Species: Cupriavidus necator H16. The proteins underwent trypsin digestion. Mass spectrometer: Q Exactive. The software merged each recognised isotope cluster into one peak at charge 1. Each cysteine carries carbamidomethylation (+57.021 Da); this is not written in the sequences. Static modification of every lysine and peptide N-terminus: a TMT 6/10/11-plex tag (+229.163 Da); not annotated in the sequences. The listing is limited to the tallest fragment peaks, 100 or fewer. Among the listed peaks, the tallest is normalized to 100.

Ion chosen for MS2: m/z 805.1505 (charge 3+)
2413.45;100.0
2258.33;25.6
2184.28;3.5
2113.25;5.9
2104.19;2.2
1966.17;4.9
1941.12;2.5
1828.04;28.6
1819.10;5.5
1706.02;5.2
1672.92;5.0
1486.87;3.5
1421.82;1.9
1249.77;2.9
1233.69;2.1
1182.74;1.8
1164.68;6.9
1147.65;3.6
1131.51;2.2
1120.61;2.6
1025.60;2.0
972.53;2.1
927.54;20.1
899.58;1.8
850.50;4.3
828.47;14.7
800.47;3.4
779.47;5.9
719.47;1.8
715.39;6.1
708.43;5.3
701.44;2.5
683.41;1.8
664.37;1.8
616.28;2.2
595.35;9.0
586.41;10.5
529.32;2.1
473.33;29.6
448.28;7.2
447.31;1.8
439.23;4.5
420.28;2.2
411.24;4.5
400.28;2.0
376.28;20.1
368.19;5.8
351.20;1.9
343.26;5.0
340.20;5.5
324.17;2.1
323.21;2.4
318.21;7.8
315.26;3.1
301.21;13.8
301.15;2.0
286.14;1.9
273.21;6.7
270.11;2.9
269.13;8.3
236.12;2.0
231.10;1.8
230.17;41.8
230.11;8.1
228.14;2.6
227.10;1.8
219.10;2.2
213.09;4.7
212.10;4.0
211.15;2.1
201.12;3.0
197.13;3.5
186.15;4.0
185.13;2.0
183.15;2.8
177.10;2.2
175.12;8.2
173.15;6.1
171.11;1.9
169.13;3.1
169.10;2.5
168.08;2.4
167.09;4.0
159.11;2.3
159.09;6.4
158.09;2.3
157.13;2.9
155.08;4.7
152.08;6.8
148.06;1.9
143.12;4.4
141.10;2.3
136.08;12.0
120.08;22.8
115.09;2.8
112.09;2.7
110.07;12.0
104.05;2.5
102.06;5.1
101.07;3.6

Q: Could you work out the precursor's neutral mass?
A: Using (m/z − 1.00728) × 3, the mass is 2412.430 Da.

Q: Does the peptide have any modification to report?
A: No.

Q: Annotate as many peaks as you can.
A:
y1 +K: 376.28
y2 +P: 473.33
y3 +I: 586.41
y4 +D: 701.44
y6 +VV: 899.58
y10: 1249.77
y15: 1706.02
y16 +I: 1819.10
y17 +F: 1966.17
y18 +F: 2113.25
b1 +A: 301.21
b2 +F: 448.28
b3 +F: 595.35
b4 +I: 708.43
b5 +A: 779.47
b6 +A: 850.50
b9 +TGR: 1164.68
b16: 1828.04
b17 +I: 1941.12
b9-NH3: 1147.65
a1: 273.21
a2: 420.28
prec: 2413.45
int(ATG-H2O): 212.10
int(ATG): 230.11
int(AATG): 301.15
int(PGPV): 351.20
imm R-NH3: 112.09
imm F: 120.08
tag ion: 230.17

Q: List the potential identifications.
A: AFFIAATGRPGPVVVDIPK
Certainty: 0.99
Not ruled out: none

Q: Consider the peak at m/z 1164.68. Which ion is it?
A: m/z: 1164.68 | Ion: b9 | Description: the first 9 residues (AFFIAATGR), charge 1+

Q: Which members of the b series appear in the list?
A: b1, b2, b3, b4, b5, b6, b9, b16 and b17.

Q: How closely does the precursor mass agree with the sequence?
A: -0.1 ppm, based on a calculated m/z of 805.1506.